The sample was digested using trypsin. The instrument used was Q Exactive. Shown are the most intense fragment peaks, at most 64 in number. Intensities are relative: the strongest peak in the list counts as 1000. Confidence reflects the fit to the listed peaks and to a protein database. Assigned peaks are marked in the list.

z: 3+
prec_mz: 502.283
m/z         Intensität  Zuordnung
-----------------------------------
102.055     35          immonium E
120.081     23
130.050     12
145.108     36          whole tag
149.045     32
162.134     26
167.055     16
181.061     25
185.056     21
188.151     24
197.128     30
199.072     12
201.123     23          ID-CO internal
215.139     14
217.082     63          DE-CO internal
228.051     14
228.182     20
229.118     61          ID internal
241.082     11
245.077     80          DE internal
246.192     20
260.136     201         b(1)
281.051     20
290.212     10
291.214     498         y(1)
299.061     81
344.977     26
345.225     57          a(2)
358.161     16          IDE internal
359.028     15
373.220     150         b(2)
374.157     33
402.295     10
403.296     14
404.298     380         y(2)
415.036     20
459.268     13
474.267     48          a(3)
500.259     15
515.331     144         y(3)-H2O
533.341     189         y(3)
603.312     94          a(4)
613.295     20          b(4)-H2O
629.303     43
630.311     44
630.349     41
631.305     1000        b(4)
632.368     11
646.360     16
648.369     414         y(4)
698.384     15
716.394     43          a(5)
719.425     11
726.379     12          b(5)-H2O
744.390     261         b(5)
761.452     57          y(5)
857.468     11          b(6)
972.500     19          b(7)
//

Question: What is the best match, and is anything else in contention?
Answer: [iTRAQ4plex]-DIEEIIDELK[iTRAQ4plex] (99%)

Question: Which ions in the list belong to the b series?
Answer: b1, b2, b4, b5, b6 and b7.

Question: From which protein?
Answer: NADH dehydrogenase [ubiquinone] flavoprotein 2, mitochondrial (Ndufv2, Q9D6J6), residues 199 to 208.